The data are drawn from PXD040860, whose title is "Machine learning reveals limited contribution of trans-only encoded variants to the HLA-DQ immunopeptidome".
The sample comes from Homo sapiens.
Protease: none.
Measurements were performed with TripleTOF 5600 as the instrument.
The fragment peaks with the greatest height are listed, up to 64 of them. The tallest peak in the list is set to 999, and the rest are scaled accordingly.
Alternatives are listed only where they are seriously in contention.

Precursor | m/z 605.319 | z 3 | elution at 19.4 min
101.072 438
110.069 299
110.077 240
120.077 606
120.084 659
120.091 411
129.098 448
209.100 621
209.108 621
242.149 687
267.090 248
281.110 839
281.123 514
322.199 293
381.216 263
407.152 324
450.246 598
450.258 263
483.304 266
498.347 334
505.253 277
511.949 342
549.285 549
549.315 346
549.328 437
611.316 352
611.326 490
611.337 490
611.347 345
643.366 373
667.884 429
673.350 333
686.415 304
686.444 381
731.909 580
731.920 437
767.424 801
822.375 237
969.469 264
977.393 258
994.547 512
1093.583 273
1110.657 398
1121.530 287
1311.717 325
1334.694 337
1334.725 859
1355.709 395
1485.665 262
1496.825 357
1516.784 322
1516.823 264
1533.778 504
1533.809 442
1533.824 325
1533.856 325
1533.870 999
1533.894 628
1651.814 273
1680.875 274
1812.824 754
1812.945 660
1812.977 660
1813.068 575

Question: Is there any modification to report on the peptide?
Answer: No, none to report.

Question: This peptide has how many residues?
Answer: It contains 16 residues.

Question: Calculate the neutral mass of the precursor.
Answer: Computed: 1812.935 Da. Method: (m/z − 1.00728) × 3.

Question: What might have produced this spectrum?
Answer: {"AHLQVKTTDVQLQAFD": 0.99}

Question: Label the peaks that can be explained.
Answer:
| m/z | ion |
|---|---|
| 1334.725 | b(12) |
| 281.110 | y(2) |
| 767.424 | b(14)²⁺ |
| 209.100 | b(2) |
| 450.246 | b(4) |
| 731.909 | b(13)²⁺ |
| 994.547 | b(9) |
| 611.337 | b(11)²⁺ |
| 101.072 | Imm-Q |
| 667.884 | b(12)²⁺ |
| 549.315 | b(5) |
| 1533.824 | b(14) |
| 110.069 | Imm-H |
| 1680.875 | b(15) |
| 1093.583 | b(10) |
| 1516.823 | b(14)-NH3 |
| 381.216 | b(7)-NH3²⁺ |

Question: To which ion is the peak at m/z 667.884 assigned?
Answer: The m/z 667.884 peak is b(12)²⁺, meaning the first 12 residues (AHLQVKTTDVQL), charge 2+.

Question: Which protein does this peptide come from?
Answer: Lysosome-associated membrane glycoprotein 3 (LAMP3, Q9UQV4), residues 349 to 364.